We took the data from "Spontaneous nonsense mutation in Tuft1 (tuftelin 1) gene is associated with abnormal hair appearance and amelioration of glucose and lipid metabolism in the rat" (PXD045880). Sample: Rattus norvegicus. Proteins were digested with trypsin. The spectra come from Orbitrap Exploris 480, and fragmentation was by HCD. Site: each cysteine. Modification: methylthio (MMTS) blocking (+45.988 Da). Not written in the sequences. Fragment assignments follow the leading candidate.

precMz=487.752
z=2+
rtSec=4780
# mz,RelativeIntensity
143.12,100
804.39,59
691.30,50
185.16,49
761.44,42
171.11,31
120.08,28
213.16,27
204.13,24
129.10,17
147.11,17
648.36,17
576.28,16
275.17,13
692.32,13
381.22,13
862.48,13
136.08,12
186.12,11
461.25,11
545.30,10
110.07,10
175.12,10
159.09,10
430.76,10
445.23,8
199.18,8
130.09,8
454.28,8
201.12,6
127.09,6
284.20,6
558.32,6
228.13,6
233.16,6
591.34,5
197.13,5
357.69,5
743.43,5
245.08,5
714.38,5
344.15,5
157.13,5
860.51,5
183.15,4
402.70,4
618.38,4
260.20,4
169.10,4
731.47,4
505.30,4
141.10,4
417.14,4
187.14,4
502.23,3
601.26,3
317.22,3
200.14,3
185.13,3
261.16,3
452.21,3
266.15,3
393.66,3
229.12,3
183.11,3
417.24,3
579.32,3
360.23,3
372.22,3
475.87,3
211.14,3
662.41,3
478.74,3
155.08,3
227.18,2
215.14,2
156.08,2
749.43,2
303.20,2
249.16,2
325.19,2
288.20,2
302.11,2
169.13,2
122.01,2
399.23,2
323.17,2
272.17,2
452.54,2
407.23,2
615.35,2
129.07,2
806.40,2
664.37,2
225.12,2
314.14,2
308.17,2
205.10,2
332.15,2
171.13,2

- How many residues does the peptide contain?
  9 amino acid residues.

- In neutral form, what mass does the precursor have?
  (m/z − 1.00728) × 2 = 973.489 Da.

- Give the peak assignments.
  internal AG: 129.07
y1-18: 129.10
y1-17: 130.09
a2: 143.12
y1: 147.11
immonium W: 159.09
b2: 171.11
y2-18: 186.12
internal LL-28: 199.18
internal LD-28: 201.12
y2: 204.13
internal LL: 227.18
internal LD: 229.12
y3: 275.17
b3: 284.20
internal DW: 302.11
internal LDD: 344.15
y7^2: 402.70
y4: 461.25
precursor-18^2: 478.74
y5: 576.28
y6: 691.30
y7: 804.39

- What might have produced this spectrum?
  GLLDDWAGK (0.99)

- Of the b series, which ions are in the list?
  b2 and b3.

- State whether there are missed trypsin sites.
  No.

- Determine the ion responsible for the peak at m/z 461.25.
  m/z 461.25 is labelled y4, which refers to the last 4 residues (WAGK), charge 1+.